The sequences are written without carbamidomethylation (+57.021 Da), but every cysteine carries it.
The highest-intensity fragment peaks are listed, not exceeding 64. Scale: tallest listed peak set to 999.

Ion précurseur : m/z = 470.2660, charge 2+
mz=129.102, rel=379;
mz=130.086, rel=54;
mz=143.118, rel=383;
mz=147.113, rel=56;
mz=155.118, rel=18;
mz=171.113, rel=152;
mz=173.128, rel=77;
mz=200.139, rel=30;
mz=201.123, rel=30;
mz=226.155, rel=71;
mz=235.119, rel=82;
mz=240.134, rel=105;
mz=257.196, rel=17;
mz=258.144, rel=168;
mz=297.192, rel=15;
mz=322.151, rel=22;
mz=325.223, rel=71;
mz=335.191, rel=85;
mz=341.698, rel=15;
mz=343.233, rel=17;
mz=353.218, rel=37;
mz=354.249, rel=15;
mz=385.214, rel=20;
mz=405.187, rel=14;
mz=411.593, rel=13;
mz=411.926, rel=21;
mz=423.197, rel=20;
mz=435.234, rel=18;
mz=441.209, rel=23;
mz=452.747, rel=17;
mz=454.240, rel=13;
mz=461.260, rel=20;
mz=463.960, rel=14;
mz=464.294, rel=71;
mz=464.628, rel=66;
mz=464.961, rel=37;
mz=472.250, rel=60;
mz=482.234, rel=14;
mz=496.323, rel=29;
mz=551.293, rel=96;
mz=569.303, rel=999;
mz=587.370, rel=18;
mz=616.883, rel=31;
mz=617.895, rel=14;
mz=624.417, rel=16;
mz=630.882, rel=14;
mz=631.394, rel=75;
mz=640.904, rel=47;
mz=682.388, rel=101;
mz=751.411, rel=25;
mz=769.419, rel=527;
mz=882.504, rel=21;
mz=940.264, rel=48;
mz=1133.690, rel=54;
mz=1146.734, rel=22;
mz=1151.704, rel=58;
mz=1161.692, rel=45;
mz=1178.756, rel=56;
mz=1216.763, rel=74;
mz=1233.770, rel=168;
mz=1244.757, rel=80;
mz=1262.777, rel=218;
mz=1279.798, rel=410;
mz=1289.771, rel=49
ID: GLSIPHSTK - 99%
Modified residues: none | Molecular formula: C41H70N12O13 | Monoisotopic mass: 938.5185 Da | Error: -1.2 ppm | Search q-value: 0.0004 | Protein match: Large ribosomal subunit protein uL18 (RPL5, P46777) | Protein's organism: Homo sapiens | Order taken from the database: S7-T8
Peak identities: y_1-H2O (129.10), y_1-NH3 (130.09), a_2 (143.12), y_1 (147.11), b_2 (171.11), internal LS-CO (173.13), internal LS (201.12), internal PH (235.12), b_3-H2O (240.13), b_3 (258.14), internal PHS (322.15), y_3 (335.19), y_6^2+ (341.70), b_4-H2O (353.22), y_7^2+ (385.21), internal PHST (423.20), internal SIPH (435.23), y_4-H2O (454.24), prec-H2O^2+ (461.26), y_4 (472.25), y_5-H2O (551.29), y_5 (569.30), y_6 (682.39), y_7-H2O (751.41), y_7 (769.42), y_8 (882.50)

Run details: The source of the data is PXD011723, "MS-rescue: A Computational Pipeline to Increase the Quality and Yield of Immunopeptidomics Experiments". Species of origin: Homo sapiens. Enzyme: none (no digestion step). Measurements were performed with Orbitrap Fusion Lumos as the instrument.